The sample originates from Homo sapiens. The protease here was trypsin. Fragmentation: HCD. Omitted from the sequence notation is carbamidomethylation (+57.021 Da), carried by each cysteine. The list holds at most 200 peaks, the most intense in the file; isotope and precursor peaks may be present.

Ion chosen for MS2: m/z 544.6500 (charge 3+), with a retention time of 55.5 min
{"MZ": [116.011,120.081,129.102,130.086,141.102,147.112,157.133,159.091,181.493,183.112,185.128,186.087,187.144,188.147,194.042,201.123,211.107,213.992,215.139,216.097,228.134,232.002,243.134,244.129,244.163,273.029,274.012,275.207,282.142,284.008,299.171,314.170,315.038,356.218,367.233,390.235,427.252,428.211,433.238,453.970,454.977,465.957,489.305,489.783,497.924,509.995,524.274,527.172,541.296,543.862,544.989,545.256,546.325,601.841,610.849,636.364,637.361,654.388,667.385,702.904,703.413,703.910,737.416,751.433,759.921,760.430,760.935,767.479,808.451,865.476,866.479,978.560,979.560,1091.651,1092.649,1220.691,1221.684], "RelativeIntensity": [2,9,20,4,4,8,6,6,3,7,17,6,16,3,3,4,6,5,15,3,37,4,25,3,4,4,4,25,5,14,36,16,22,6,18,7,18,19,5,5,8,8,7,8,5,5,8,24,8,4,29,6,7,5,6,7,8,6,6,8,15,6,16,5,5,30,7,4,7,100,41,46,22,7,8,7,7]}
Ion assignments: 147.112 = y1 +K; 275.207 = y2 +K; 390.235 = y3 +D; 489.305 = y4 +V; 636.364 = y5 +F; 737.416 = y6 +T; 808.451 = y7 +A; 865.476 = y8 +G; 433.238 = y8++; 978.560 = y9 +L; 489.783 = y9++; 1091.651 = y10 +L; 546.325 = y10++; 1220.691 = y11 +E; 610.849 = y11++; 667.385 = y12++ +L; 702.904 = y13++ +A; 759.921 = y14++ +N; 228.134 = b2 +IN; 299.171 = b3 +A; 541.296 = b5 +LE; 654.388 = b6 +L; 767.479 = b7 +L; 129.102 = y1-H2O; 130.086 = y1-NH3; 601.841 = y11-H2O++; 211.107 = b2-NH3; 282.142 = b3-NH3; 524.274 = b5-NH3; 637.361 = b6-NH3; 157.133 = internal AL-CO; 185.128 = internal AL; 186.087 = internal NA; 215.139 = internal LE-CO; 243.134 = internal LE; 244.129 = internal DK; 314.170 = internal ALE; 356.218 = internal LEL; 427.252 = internal ALEL; 428.211 = internal NALE; 120.081 = imm(F); 866.479 = y8 13C; 979.560 = y9 13C; 1092.649 = y10 13C; 1221.684 = y11 13C
Suggested sequence: INALELLGATFVDKK [0.99]
Calculated monoisotopic mass: 1630.9294 Da; Intensity explained: 70%; Source protein: Protein fem-1 homolog C (FEM1C, Q96JP0); Location: 245-259